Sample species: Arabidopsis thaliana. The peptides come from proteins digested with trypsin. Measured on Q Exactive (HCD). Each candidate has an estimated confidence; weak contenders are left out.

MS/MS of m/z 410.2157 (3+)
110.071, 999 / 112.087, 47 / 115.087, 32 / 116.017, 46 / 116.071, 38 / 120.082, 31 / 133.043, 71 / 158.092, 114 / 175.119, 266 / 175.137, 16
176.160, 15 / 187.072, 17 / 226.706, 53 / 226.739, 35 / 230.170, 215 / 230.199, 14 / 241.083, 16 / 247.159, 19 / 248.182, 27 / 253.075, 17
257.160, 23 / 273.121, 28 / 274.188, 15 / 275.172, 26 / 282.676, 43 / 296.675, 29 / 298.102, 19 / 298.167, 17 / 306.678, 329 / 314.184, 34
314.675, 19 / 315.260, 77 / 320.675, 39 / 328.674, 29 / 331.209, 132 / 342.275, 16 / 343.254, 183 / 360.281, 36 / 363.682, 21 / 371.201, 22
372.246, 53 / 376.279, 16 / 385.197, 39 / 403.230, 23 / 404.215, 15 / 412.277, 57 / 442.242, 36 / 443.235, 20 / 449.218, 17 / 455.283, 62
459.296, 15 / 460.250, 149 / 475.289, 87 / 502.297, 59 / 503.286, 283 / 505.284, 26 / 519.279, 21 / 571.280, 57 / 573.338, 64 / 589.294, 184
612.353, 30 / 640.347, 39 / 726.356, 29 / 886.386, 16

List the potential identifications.
(+229.16)-IC(+57.02)HEEGVR
Confidence in the match: 90%

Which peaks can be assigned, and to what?
110.07 imm. H, 112.09 imm. R-NH3, 133.04 imm. C(cam), 158.09 y_1-NH3, 175.12 y_1, 187.07 EG internal, 230.17 whole tag, 257.16 y_2-NH3, 274.19 y_2, 298.10 C(+57.02)H internal, 314.18 y_3-NH3, 315.26 a_1, 320.68 b_3++, 331.21 y_3, 343.25 b_1, 363.68 y_6++, 385.20 b_4++, 404.22 parent-H2O+++, 442.24 y_4-H2O, 460.25 y_4, 475.29 a_2, 503.29 b_2, 571.28 y_5-H2O, 589.29 y_5, 612.35 a_3, 640.35 b_3, 726.36 y_6, 886.39 y_7

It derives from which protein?
Nicotinamide adenine dinucleotide transporter 2, mitochondrial (NDT2, Q8RWA5), residues 167 to 174.

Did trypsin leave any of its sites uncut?
Count: 0.